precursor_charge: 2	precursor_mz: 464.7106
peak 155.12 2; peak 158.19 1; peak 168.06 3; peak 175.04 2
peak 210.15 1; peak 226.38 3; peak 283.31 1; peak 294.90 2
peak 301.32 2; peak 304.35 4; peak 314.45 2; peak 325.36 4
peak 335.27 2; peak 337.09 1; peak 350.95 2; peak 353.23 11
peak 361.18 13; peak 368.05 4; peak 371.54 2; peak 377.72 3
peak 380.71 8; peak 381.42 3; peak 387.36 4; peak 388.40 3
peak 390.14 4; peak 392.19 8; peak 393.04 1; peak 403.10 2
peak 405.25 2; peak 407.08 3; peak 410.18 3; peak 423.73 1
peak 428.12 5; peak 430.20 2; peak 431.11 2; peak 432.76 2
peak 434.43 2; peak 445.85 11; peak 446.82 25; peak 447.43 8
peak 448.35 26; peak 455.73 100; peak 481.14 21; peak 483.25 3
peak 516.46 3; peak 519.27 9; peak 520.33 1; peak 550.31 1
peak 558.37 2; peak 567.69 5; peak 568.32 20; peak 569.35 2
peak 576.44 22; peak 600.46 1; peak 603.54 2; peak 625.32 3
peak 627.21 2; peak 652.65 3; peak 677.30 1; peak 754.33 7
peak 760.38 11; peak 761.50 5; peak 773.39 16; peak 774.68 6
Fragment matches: y1 (175.04); y2 (304.35); y3 (361.18); y4 (448.35); y5 (519.27); y6 (576.44); y8 (760.38); y8²⁺ (380.71); b4 (353.23); b5 (410.18); b6 (481.14); b7 (568.32); b8 (625.32); b9 (754.33); y4-H2O (430.20); y6-H2O (558.37); b5-H2O (392.19); p-H2O²⁺ (455.73); b5-H2O+i (393.04); y5+i (520.33); b7+i (569.35); y8+i (761.50)
First choice: (-17.03)-QGPSGASGER
Estimated confidence: 99%
Lower-ranked matches: none
Modified residues: ammonia loss on the N-terminus
Elemental formula: C36H57N13O16
Mass error: +2.2 ppm
Matched intensity: 65%
Protein: Collagen alpha-1(I) chain (COL1A1, P02452)
Location: 985-994
Organism: Homo sapiens
Neutral mass: 927.407 Da

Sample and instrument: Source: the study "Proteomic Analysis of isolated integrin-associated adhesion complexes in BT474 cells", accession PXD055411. The biological source of the sample is Homo sapiens. The sample: strain: BT474; material: isolated integrin-associated adhesion complexes. Mass spectrometer: LTQ FT. Low-resolution MS/MS; allow 0.5 m/z on fragment masses.